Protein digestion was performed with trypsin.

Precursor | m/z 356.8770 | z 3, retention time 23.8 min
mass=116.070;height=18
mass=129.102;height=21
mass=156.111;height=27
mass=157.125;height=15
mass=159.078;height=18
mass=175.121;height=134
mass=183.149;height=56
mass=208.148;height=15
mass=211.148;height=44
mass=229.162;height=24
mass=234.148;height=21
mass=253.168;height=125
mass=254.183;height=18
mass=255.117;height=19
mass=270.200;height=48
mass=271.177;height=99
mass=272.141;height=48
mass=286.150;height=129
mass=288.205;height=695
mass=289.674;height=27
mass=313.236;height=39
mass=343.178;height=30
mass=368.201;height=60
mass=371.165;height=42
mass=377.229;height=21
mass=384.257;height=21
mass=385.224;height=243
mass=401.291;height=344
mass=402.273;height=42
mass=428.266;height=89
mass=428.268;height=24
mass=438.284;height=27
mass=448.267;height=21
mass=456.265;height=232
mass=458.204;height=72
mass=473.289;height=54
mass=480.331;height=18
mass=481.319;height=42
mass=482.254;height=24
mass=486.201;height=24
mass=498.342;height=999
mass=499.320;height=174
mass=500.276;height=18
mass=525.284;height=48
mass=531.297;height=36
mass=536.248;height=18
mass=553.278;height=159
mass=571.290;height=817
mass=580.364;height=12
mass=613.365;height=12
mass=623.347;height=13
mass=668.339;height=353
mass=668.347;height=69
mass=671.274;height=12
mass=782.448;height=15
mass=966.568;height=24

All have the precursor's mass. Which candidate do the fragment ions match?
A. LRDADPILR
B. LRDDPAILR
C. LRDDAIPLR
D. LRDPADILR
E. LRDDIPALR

Candidate A.

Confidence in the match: secure
Marked peaks:
y1: 175.121
int. PI-CO: 183.149
int. PI: 211.148
b2-NH3: 253.168
b2: 270.200
y2-NH3: 271.177
int. RD: 272.141
b5 2+: 286.150
y2: 288.205
int. RDA: 343.178
b3-NH3: 368.201
y3-NH3: 384.257
b3: 385.224
y3: 401.291
a4: 428.266
b4: 456.265
int. RDAD: 458.204
y4-H2O: 480.331
y4-NH3: 481.319
y4: 498.342
b5-H2O: 553.278
b5: 571.290
y5: 613.365
b6: 668.339